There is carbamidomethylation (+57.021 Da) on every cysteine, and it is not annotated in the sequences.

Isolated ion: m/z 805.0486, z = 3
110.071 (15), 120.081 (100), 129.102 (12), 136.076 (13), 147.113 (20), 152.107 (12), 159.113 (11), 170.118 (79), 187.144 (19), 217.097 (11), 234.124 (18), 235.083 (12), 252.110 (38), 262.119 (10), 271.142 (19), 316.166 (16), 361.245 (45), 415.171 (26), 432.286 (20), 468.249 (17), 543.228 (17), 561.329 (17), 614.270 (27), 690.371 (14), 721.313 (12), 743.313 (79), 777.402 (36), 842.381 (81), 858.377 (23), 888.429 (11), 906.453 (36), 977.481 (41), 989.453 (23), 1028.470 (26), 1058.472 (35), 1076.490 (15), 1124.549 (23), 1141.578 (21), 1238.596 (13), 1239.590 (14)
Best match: NHYQAEVFSVNFAESEEAK[hydroxyisobutyryl]K (prob. 90%)
Molecular formula: C107H157N27O37
Mass error: +0.2 ppm
Backbone bonds with an ion: 18 of 19
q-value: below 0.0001
Residues whose order the peaks leave open: N1-H2
Fragment matches:
110.07  imm. H
120.08  imm. F
129.10  y1-H2O
136.08  imm. Y
147.11  y1
234.12  internal NF-CO
235.08  b2-NH3
252.11  b2
262.12  internal NF
361.25  y2
415.17  b3
432.29  y3
543.23  b4
561.33  y4
614.27  b5
690.37  y5
743.31  b6
777.40  y6
842.38  b7
888.43  y7-H2O
906.45  y7
977.48  y8
989.45  b8
1058.47  b9-H2O
1076.49  b9
1124.55  y9
1238.60  y10
1239.59  y10 isotope

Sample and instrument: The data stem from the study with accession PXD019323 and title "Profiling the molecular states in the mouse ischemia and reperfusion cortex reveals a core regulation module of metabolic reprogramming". Organism: Mus musculus. The proteins had been digested by trypsin. Run on Q Exactive Plus, fragmented with HCD.